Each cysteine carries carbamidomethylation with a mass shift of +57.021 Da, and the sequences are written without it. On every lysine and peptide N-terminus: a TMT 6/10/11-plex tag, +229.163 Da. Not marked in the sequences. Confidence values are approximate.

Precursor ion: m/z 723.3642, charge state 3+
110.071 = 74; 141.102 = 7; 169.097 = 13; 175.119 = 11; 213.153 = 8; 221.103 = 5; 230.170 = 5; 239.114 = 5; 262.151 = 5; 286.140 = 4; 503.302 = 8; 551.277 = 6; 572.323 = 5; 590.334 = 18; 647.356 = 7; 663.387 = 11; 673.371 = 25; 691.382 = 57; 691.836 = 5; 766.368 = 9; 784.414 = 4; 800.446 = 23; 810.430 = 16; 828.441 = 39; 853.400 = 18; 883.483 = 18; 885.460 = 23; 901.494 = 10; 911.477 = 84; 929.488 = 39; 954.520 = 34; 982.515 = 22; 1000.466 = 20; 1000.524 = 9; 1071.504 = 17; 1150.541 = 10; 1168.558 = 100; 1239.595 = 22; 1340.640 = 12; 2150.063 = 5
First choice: TTASTHTAPAFSSQSTTSR, 0.99
Modified residues: only the fixed ones
Monoisotopic mass: 2167.0708 Da
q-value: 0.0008
Organism: Homo sapiens
Fragment annotation:
- y11+, 1168.558
- b7-H2O+, 911.477
- immonium H, 110.071
- b5+, 691.382
- b6+, 828.441
- b7+, 929.488
- b5-H2O+, 673.371
- a6+, 800.446
- b8-H2O+, 982.515
- y12+, 1239.595
- y9+, 1000.466
- y8+, 853.400
- b4+, 590.334
- y10+, 1071.504
- b6-H2O+, 810.430
- internal AP, 169.097
- y13+, 1340.640
- a5+, 663.387
- y1+, 175.119
- y11-H2O+, 1150.541
- a7+, 901.494
- y7+, 766.368
- b8+, 1000.524
- b3+, 503.302
- internal AP-CO, 141.102
- y5+, 551.277
- y2+, 262.151
- intact tag, 230.170
- internal TH-H2O, 221.103
- b4-H2O+, 572.323
- internal TH, 239.114

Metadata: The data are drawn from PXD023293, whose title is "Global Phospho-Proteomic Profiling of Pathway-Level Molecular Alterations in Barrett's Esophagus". The sample derives from Homo sapiens. Protein cleavage by trypsin. The mass spectrometer used for acquisition was Q Exactive HF-X. Note that fragments of known charge are reported as if singly charged.